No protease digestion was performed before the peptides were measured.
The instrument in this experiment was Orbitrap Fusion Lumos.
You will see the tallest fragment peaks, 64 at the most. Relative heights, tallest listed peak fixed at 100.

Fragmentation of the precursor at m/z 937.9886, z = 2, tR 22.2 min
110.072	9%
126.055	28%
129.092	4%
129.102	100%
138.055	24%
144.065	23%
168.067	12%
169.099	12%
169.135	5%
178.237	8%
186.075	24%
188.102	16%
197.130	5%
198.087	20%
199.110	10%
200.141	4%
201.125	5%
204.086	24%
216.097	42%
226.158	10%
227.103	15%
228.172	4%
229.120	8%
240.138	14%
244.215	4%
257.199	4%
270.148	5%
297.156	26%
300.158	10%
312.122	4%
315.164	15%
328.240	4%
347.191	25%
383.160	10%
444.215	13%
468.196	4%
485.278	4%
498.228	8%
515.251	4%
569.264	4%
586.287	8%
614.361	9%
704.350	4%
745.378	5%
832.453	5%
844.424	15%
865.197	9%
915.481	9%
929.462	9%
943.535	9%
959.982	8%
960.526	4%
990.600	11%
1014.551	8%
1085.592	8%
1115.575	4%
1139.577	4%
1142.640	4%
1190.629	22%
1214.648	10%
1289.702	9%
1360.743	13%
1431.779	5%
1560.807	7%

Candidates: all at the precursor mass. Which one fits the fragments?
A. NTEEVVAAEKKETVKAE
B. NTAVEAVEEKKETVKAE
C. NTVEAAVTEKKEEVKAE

Option C. Number of matched b and y ions: 2 for A, 8 for B and 14 for C.

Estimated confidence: 99%
Ion assignments:
mz,ion
188.102,a2
198.087,b2-H2O
216.097,b2
297.156,b3-H2O
300.158,int VEA
315.164,b3
347.191,y3
444.215,b4
498.228,b5-NH3
515.251,b5
569.264,b6-NH3
586.287,b6
704.350,y6
832.453,y7
929.462,precursor-NH3²⁺
960.526,y8
1190.629,y10
1289.702,y11
1360.743,y12
1431.779,y13
1560.807,y14